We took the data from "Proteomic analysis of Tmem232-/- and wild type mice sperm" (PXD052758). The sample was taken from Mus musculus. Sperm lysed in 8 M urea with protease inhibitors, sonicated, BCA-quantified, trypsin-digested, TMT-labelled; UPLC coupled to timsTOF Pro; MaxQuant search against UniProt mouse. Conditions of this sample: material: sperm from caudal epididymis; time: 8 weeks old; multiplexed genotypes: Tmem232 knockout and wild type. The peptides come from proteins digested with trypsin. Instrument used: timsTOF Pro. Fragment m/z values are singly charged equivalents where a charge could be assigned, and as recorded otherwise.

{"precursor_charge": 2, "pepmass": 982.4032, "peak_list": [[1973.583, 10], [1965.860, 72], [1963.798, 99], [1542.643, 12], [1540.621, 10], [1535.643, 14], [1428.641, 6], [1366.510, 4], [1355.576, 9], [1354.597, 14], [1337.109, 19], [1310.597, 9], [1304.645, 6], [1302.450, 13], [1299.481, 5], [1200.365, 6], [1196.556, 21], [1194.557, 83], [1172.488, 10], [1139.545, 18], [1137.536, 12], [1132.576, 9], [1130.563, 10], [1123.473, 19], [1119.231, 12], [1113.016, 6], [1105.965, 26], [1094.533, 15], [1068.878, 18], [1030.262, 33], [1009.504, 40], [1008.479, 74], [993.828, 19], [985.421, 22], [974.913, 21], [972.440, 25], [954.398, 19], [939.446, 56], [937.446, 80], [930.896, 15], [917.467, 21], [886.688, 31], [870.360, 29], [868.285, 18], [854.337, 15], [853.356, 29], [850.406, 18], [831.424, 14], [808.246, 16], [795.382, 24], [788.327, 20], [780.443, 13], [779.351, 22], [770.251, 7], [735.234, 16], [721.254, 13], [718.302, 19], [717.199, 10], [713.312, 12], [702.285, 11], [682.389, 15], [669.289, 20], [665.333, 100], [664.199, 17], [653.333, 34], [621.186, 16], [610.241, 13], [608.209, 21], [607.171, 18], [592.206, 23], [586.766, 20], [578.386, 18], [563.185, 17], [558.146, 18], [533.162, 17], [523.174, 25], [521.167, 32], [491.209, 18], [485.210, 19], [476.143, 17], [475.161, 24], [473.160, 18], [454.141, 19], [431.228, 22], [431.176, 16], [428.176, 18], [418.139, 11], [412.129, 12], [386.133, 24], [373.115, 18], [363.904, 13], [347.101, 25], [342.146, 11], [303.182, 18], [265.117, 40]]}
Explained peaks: 303.182: y2, 431.228: y3, 665.333: y5, 850.406: y7, 937.446: y8, 1008.479: y9, 1137.536: y10, 1194.557: y11, 1354.597: y12, 713.312: y13^2+, 1540.621: y14, 770.251: b6, 1299.481: b12, 669.289: y12-NH3^2+, 521.167: b4-H2O, 592.206: b5-H2O, 265.117: a2, 1963.798: precursor, 347.101: int DAC[Carbamidomethyl], 418.139: int AC[Carbamidomethyl]GE
Peptide call: EYMDAC[Carbamidomethyl]GEASGQSFQQR (firm)
Elemental formula: C79H118N24O31S2
Theoretical neutral mass: 1962.7836 Da
Error: +4.2 ppm
Bonds covered: 11 of 16
Order not fixed by the main ion series: E1-M3, G11-Q12, S13-F14, Q16-R17